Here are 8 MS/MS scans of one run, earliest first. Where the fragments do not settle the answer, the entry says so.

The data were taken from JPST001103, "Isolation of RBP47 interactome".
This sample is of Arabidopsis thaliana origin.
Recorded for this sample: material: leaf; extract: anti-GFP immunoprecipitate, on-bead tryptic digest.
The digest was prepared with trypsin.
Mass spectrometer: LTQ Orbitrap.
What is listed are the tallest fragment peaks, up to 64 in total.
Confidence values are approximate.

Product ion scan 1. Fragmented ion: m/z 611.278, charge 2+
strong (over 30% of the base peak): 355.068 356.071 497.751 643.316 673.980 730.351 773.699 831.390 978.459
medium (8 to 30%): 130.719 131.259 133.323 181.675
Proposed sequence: GGEFTSPNQER
Assignment confidence: 0.90
Share of listed intensity explained: 52%
Ion assignments: y5 = 643.316; y6 = 730.351; y7 = 831.390; y8 = 978.459

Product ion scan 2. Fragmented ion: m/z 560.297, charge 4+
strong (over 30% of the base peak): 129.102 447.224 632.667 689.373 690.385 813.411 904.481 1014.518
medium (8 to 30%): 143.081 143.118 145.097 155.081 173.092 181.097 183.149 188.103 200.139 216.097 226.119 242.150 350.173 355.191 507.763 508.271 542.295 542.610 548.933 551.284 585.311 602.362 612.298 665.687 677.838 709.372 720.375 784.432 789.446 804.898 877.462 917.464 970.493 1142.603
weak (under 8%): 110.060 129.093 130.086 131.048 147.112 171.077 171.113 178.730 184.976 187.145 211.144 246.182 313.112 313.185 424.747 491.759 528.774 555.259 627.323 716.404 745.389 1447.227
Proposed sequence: ATAVAAKPEEQKPNSNN[Deamidated]IQVK
Assignment confidence: 0.50
Next best: ATAVAAKPEEQKPN[Deamidated]SNNIQVK, 0.20; ATAVAAKPEEQKPNSN[Deamidated]NIQVK, 0.15; ATAVAAKPEEQKPNSNNIQ[Deamidated]VK, 0.10
Ion assignments under the best match: y1 = 147.112; y2 = 246.182; y5 = 602.362; y6 = 716.404; y8 = 917.464; y9 = 1014.518; y9(2+) = 507.763; y10 = 1142.603; y14(2+) = 813.411; y14(3+) = 542.610; y15(2+) = 877.462; y15(3+) = 585.311; y17(3+) = 632.667; y18(3+) = 665.687; y19(3+) = 689.373; b2 = 173.092; b15(3+) = 508.271; y1-H2O = 129.102; y1-NH3 = 130.086; y11-NH3(2+) = 627.323; y14-NH3(2+) = 804.898; y16-NH3(2+) = 904.481; b2-H2O = 155.081; b3-H2O = 226.119; b14-H2O(2+) = 709.372; a2 = 145.097; AA internal = 143.081; AV-CO internal = 143.118; AV internal = 171.113; AK internal = 200.139; IQ internal = 242.150; AVAA internal = 313.185; PEEQK internal = 612.298

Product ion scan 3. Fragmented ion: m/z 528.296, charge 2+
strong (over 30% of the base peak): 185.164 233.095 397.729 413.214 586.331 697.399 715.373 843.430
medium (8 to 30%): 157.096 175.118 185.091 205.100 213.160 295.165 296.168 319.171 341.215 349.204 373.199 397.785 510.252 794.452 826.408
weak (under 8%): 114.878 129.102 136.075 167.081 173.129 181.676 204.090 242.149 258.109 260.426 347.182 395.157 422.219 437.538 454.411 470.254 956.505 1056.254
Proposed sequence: VLQEGPLSGR
Assignment confidence: 0.99
Share of listed intensity explained: 48%
Ion assignments: y1 = 175.118; y3 = 319.171; y6 = 586.331; y7 = 715.373; y8 = 843.430; y8(2+) = 422.219; y9 = 956.505; b2 = 213.160; b3 = 341.215; b4 = 470.254; y8-NH3 = 826.408; y8-H2O(2+) = 413.214; b5-NH3 = 510.252; a2 = 185.164; LQ internal = 242.149; QE internal = 258.109

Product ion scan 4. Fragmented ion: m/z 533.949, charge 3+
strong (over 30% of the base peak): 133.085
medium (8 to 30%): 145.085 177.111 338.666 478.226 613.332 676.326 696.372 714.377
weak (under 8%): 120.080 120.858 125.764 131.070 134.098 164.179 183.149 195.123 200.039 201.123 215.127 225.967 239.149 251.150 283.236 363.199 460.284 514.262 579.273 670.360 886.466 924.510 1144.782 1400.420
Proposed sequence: RIEDVTPIPTDSTR
Assignment confidence: 0.99
Share of listed intensity explained: 38%
Ion assignments: y3 = 363.199; y4 = 478.226; y5 = 579.273; y6 = 676.326; y6(2+) = 338.666; y8 = 886.466; b4 = 514.262; b5 = 613.332; b6 = 714.377; b8 = 924.510; b6-H2O = 696.372

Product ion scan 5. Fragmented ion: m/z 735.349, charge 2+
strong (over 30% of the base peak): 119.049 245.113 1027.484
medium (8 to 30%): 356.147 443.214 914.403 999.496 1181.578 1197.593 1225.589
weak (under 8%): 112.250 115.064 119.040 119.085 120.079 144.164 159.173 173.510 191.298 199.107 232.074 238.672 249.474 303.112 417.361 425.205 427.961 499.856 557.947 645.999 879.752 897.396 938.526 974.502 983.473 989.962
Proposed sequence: RENYSYTLPTPE
Assignment confidence: 0.60
Ion assignments: y2 = 245.113; y4 = 443.214; b7 = 914.403; b8 = 1027.484; b10 = 1225.589; y4-H2O = 425.205; a8 = 999.496; a10 = 1197.593; PT internal = 199.107

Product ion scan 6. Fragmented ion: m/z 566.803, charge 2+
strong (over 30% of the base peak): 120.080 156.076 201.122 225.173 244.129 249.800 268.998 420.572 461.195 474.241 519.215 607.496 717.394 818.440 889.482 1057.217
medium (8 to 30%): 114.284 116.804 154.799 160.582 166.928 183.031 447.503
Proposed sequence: SGVATSFLTLH
Assignment confidence: 0.90
Share of listed intensity explained: 39%
Ion assignments: y1 = 156.076; y6 = 717.394; y7 = 818.440; y8 = 889.482; b3 = 244.129; imm(F) = 120.080

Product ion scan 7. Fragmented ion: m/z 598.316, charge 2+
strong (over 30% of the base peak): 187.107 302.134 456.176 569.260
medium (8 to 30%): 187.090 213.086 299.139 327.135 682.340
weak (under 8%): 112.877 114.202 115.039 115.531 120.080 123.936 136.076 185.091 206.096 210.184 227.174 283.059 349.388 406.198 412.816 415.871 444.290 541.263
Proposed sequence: YYEIILVDPA
Assignment confidence: 0.99
Share of listed intensity explained: 80%
Ion assignments: y2 = 187.107; y3 = 302.134; b2 = 327.135; b3 = 456.176; b4 = 569.260; b5 = 682.340; a2 = 299.139; a4 = 541.263; DP-CO internal = 185.091; DP internal = 213.086; II internal = 227.174; YEI internal = 406.198; imm(Y) = 136.076

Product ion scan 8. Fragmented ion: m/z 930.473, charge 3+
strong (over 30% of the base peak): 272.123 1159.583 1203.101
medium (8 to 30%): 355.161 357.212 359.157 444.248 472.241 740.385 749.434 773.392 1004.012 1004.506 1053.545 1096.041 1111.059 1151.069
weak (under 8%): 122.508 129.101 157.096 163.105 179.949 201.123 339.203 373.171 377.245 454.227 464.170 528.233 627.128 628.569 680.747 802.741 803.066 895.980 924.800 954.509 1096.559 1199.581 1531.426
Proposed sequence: VGDLSPDVTDVLLHETFSDRYPSVK
Assignment confidence: 0.90
Share of listed intensity explained: 69%
Ion assignments: y6 = 749.434; y15(2+) = 895.980; y17(2+) = 1004.012; y18(2+) = 1053.545; y19(2+) = 1111.059; y20(2+) = 1159.583; y21(2+) = 1203.101; b2 = 157.096; b3 = 272.123; b5 = 472.241; y20-NH3(2+) = 1151.069; b5-H2O = 454.227; a2 = 129.101; a5 = 444.248; precursor-NH3(3+) = 924.800; LS internal = 201.123; GDLS internal = 373.171; PDVTD internal = 528.233; y17(2+)+i = 1004.506